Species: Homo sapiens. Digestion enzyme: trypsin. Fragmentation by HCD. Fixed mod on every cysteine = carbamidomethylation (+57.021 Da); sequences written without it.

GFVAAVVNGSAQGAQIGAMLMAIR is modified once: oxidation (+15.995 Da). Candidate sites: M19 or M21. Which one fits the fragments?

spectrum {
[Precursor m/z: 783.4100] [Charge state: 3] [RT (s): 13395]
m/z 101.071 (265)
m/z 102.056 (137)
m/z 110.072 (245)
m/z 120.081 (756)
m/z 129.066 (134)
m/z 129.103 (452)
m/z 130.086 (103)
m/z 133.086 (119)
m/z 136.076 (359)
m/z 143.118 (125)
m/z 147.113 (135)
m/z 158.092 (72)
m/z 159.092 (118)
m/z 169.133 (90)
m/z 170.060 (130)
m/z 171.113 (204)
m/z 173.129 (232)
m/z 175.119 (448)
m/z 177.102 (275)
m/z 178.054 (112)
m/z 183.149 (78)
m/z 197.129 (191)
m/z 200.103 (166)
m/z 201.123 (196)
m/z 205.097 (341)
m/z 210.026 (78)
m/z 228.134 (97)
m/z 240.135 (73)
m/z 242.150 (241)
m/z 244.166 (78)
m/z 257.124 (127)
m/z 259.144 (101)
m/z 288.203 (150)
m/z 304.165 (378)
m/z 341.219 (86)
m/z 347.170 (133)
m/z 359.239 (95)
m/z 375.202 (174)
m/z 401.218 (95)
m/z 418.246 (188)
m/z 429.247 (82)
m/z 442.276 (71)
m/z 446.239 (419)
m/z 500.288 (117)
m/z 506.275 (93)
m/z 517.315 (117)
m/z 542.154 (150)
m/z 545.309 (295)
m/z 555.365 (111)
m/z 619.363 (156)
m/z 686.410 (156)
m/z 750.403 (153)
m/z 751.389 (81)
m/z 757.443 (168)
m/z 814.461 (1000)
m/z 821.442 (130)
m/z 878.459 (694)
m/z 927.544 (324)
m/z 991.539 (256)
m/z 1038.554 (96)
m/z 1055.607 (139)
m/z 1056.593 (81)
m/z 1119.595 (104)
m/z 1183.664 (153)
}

On the basis of y4 at 506.275 and y5 at 619.363, the site that fits is M21, not M19. M21 is the modified position, so the peptide reads GFVAAVVNGSAQGAQIGAMLM[Oxidation]AIR.

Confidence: 0.99
Assigned peaks: 101.071 [immonium Q]; 120.081 [immonium F]; 158.092 [y1-NH3]; 175.119 [y1]; 177.102 [a2]; 205.097 [b2]; 242.150 [int. VAA]; 257.124 [int. AQG]; 288.203 [y2]; 304.165 [b3]; 341.219 [int. VAAV]; 359.239 [y3]; 375.202 [b4]; 418.246 [a5]; 442.276 [y4-CH4SO]; 446.239 [b5]; 506.275 [y4]; 517.315 [a6]; 545.309 [b6]; 555.365 [y5-CH4SO]; 619.363 [y5]; 750.403 [y6]; 757.443 [y7-CH4SO]; 814.461 [y8-CH4SO]; 821.442 [y7]; 878.459 [y8]; 927.544 [y9-CH4SO]; 991.539 [y9]; 1055.607 [y10-CH4SO]; 1119.595 [y10]; 1183.664 [y12-CH4SO]